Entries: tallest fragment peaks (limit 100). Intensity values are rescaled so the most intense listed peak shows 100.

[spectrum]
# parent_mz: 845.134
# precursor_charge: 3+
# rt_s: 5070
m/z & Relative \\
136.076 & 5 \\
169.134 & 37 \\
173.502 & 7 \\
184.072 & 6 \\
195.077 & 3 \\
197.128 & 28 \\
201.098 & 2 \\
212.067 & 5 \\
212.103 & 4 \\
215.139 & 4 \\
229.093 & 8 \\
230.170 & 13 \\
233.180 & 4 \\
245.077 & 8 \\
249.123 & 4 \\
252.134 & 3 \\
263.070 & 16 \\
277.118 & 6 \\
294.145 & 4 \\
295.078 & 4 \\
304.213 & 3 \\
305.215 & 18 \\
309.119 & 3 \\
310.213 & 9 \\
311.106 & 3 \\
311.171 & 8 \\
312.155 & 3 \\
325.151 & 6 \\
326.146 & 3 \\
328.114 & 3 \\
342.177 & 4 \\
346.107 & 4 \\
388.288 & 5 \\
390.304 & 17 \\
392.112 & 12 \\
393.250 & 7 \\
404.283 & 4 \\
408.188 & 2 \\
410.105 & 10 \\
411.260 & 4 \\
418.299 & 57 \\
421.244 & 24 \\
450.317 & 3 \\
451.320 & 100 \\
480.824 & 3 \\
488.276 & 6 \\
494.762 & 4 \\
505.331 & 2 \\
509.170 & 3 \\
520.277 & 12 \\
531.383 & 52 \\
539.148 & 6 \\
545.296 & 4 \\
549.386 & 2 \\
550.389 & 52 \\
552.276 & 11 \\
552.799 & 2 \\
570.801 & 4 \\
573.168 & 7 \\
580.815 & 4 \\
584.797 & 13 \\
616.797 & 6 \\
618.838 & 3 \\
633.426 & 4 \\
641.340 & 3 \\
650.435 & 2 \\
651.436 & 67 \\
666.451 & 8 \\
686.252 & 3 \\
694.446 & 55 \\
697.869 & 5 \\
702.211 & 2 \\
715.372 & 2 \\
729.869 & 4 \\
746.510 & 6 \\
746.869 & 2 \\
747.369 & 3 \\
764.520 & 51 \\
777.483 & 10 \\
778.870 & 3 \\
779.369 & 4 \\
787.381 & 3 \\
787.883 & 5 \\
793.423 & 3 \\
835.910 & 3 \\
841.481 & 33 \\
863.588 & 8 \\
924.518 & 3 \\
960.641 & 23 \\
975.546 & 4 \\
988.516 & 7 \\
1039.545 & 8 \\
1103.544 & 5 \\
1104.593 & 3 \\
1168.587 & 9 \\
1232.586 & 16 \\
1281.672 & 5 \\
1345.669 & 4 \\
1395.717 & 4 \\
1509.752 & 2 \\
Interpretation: [TMTpro]-ILYM[Oxidation]M[Oxidation]DEINNPVLTVK[TMTpro] - confident, 99%
Modifications: a TMTpro tag on the N-terminus, oxidation on M4, oxidation on M5 and a TMTpro tag on K16
Theoretical neutral mass: 2532.3829 Da
Share of listed intensity explained: 76%
Bonds covered: 14 of 15
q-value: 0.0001
Peak annotations: y1 (451.320) | y2 (550.389) | y3 (651.436) | y4 (764.520) | y5 (863.588) | y6 (960.641) | y6++ (480.824) | b1 (418.299) | b2 (531.383) | b3 (694.446) | b4 (841.481) | b5 (988.516) | b6 (1103.544) | b7 (1232.586) | b8 (1345.669) | y3-H2O (633.426) | y4-H2O (746.510) | b4-CH4SO (777.483) | b5-CH4SO (924.518) | b6-CH4SO (1039.545) | b7-CH4SO (1168.587) | b8-CH4SO (1281.672) | b9-CH4SO (1395.717) | b10-CH4SO (1509.752) | a1 (390.304) | a3 (666.451) | PV-CO internal (169.134) | PV internal (197.128) | NN-CO internal (201.098) | NP internal (212.103) | LT internal (215.139) | NN internal (229.093) | DE internal (245.077) | M[Oxidation]D internal (263.070) | M[Oxidation]M[Oxidation] internal (295.078) | PVL internal (310.213) | YM[Oxidation] internal (311.106) | NPV internal (311.171) | NNP internal (326.146) | INN internal (342.177) | M[Oxidation]DE internal (392.112) | M[Oxidation]M[Oxidation]D internal (410.105) | PVLT internal (411.260) | M[Oxidation]M[Oxidation]DE internal (539.148) | YM[Oxidation]M[Oxidation]D internal (573.168) | imm Y (136.076) | tag ion (305.215)

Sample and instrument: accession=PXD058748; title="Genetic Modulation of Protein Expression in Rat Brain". Sample origin: Rattus norvegicus. Conditions of this sample: material: whole brain. Protease: trypsin. For these measurements the instrument was Orbitrap Fusion and fragmentation was done by HCD.